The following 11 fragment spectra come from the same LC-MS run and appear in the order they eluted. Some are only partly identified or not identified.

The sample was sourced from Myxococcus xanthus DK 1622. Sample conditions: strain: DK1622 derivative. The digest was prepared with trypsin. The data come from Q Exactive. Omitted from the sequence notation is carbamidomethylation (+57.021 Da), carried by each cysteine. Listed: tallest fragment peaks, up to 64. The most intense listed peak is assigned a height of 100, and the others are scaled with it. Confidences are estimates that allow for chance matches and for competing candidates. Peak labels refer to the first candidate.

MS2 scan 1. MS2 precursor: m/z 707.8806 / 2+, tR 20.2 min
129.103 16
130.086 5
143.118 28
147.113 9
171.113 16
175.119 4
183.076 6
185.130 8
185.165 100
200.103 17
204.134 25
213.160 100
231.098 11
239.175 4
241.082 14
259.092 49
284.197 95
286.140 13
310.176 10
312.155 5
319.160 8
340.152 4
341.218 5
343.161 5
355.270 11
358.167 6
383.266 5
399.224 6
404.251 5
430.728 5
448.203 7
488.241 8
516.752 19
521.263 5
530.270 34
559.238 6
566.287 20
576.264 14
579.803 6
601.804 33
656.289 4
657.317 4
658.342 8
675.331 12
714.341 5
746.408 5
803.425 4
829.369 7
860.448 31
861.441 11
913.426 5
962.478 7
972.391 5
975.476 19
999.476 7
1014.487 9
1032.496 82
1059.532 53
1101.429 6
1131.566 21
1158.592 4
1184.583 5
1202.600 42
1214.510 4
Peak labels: none made
Peptide call: unidentified
Observed mass: 1413.747 Da

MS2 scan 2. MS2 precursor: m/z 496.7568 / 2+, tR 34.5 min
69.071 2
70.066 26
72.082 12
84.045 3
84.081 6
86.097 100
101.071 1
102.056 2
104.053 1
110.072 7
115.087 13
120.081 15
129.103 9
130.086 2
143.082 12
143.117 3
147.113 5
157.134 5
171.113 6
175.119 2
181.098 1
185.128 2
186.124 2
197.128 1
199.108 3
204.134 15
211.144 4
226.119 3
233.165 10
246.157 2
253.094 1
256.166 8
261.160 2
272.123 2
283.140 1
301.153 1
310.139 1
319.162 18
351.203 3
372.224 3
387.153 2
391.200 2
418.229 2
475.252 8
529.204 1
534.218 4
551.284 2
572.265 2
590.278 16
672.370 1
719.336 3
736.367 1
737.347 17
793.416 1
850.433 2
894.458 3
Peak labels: none made
Peptide call: no reliable match
Observed mass: 991.499 Da

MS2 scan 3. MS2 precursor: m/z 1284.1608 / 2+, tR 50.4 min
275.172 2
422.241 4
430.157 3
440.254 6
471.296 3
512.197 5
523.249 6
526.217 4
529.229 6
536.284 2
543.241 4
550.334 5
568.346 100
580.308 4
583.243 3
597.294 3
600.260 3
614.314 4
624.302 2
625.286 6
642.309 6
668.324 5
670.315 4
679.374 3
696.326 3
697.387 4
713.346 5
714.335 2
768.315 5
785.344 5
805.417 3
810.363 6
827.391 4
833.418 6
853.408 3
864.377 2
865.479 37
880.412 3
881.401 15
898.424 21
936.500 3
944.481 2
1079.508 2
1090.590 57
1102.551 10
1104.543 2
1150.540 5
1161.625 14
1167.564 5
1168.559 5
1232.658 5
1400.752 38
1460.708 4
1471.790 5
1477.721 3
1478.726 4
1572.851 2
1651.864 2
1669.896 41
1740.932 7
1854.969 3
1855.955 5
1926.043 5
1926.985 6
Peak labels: none made
Peptide call: unknown
Observed mass: 2566.307 Da

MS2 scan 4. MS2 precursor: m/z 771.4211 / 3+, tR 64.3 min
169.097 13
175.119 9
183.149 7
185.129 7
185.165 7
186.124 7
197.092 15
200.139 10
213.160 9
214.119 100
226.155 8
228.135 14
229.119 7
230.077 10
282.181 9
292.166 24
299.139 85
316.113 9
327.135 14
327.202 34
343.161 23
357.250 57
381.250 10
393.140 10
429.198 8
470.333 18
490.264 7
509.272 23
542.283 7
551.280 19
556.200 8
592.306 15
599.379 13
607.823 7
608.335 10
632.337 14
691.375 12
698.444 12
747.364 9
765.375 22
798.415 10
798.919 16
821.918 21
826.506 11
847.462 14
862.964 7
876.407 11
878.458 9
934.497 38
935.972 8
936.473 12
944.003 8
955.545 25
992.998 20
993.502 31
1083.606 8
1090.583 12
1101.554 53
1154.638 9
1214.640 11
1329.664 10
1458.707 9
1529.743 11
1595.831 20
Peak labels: none made
Peptide call: no peptide assigned
Observed mass: 2311.241 Da

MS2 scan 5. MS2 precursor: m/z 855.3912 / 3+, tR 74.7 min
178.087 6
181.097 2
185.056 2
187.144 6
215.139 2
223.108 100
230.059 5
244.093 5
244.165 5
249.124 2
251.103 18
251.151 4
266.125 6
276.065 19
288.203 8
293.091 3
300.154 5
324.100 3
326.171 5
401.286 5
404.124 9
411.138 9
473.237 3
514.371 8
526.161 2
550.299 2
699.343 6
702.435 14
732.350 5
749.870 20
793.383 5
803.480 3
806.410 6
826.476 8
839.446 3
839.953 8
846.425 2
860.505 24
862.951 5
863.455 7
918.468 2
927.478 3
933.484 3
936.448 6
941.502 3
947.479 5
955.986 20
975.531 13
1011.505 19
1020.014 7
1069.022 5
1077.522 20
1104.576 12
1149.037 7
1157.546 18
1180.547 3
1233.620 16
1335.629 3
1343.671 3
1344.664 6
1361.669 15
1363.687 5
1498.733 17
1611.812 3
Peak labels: none made
Peptide call: not identified
Observed mass: 2563.152 Da

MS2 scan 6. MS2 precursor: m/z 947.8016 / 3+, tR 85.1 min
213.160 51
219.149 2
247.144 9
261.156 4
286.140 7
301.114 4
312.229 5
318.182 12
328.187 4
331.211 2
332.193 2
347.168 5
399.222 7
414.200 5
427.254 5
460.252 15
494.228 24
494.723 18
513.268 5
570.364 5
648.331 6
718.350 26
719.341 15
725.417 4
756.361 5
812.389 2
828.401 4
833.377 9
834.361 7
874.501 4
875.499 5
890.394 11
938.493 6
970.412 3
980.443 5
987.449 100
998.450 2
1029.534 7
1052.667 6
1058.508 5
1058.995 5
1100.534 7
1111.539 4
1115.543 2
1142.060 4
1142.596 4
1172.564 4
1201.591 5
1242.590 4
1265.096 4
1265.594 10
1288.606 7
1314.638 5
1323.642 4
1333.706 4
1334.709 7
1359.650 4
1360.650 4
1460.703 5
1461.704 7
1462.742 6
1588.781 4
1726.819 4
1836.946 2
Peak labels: none made
Peptide call: no peptide assigned
Observed mass: 2840.383 Da
Part of the spectrum fits: VLVDANLGWFHQTASTLPGDGSNLGDR [z=3] - 213.16 -> b(2) | 312.23 -> b(3) | 347.17 -> y(3) | 427.25 -> b(4) | 460.25 -> y(4) | 718.35 -> y(7) | 725.42 -> b(7) | 833.38 -> y(8) | 890.39 -> y(9) | 987.45 -> y(10) | 1100.53 -> y(11) | 1288.61 -> y(13) | 1359.65 -> y(14) | 1460.70 -> y(15)

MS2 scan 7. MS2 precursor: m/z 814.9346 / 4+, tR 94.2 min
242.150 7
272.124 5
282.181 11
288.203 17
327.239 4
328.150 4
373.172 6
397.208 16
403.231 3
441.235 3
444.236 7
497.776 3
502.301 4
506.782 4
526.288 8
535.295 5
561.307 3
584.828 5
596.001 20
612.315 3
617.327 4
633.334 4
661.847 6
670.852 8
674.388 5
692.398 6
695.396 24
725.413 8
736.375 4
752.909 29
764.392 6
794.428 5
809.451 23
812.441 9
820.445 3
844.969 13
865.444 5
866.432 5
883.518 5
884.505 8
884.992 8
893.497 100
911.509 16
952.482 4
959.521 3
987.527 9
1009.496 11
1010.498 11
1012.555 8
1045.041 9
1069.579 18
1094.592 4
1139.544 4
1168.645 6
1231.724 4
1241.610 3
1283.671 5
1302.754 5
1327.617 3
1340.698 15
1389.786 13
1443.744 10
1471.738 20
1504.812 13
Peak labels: none made
Peptide call: none found
Observed mass: 3255.709 Da
Part of the spectrum fits: AIGIGYVPTELSTEGSTFDVDIR [z=3] - 242.15 -> b(3) | 288.20 -> y(2) | 403.23 -> y(3) | 502.30 -> y(4) | 617.33 -> y(5) | 674.39 -> b(7) | 764.39 -> y(6) | 865.44 -> y(7) | 1009.50 -> y(9)

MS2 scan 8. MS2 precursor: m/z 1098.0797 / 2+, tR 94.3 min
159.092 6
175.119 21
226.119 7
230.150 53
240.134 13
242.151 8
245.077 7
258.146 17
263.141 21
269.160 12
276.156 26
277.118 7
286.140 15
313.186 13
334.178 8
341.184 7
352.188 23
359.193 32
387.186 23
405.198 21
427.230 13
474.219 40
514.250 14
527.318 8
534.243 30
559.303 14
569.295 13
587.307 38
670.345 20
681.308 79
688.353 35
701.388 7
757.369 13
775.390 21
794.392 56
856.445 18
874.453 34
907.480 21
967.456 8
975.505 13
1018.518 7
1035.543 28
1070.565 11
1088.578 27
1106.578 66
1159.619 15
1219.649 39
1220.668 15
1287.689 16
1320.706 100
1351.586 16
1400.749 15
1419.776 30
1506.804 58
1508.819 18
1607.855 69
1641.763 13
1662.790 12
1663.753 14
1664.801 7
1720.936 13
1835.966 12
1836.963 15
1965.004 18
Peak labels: none made
Peptide call: unknown
Observed mass: 2194.145 Da

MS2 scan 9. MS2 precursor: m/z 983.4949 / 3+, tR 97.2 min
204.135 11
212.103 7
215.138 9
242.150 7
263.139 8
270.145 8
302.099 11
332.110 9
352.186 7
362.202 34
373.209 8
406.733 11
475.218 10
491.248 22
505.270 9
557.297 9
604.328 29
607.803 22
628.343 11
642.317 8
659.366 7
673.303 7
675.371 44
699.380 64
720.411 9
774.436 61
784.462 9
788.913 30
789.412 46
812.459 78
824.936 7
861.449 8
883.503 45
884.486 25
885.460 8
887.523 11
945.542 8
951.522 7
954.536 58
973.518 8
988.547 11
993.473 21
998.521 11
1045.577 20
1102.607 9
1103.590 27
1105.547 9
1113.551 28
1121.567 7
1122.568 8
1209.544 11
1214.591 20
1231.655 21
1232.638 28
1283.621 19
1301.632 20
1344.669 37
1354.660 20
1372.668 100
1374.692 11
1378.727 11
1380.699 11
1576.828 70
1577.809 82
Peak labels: none made
Peptide call: no reliable match
Observed mass: 2947.463 Da

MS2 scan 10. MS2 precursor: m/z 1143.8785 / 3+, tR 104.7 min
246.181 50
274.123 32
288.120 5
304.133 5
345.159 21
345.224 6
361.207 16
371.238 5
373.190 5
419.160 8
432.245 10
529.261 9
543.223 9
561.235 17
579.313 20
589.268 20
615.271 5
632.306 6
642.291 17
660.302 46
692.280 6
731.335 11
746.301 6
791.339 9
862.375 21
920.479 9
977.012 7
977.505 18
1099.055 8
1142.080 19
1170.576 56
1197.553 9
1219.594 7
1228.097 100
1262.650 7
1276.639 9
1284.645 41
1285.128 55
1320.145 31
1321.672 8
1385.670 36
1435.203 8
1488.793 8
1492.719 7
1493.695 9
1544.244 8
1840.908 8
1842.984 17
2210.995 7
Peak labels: none made
Peptide call: none found
Observed mass: 3428.614 Da

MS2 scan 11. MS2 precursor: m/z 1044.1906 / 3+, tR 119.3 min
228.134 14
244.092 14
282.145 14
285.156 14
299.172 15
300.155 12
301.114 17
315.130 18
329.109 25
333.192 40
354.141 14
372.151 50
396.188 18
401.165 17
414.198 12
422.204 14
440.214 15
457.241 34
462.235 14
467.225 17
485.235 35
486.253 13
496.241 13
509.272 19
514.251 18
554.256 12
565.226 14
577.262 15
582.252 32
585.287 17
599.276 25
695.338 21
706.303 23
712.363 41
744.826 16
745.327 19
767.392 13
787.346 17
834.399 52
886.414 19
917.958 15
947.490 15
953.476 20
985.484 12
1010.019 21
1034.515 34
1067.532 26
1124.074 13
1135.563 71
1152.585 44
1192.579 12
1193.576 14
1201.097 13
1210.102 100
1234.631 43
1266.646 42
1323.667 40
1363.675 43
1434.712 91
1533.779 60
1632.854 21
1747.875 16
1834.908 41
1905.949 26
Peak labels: none made
Peptide call: no reliable match
Observed mass: 3129.550 Da